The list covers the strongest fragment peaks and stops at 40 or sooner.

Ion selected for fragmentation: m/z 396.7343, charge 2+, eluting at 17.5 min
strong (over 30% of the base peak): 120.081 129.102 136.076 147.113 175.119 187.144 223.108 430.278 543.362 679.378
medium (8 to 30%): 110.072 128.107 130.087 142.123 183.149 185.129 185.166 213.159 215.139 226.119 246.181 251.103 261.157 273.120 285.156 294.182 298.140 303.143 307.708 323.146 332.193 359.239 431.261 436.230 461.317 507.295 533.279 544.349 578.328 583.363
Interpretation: LTGNLFK (confidence 0.98)
Molecular formula: C37H61N9O10
Error: -0.1 ppm
Share of listed intensity explained: 36%
Cleavages seen: 5 of 6
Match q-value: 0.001
Organism: Vibrio cholerae
Order not shown by the fragments: N4-L5
Identified fragments:
| m/z | ion |
|---|---|
| 120.081 | F immonium |
| 129.102 | y1-H2O |
| 130.087 | y1-NH3 |
| 147.113 | y1 |
| 187.144 | a2 |
| 215.139 | b2 |
| 261.157 | y4 2+ |
| 273.120 | int. TGN |
| 285.156 | int. GNL |
| 294.182 | y2 |
| 578.328 | y5 |
| 679.378 | y6 |

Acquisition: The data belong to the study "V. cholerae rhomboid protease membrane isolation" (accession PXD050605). Organism(s): Vibrio cholerae O1 biovar El Tor str. N16961. For digestion, trypsin was used. Instrument of acquisition: Orbitrap Fusion Lumos.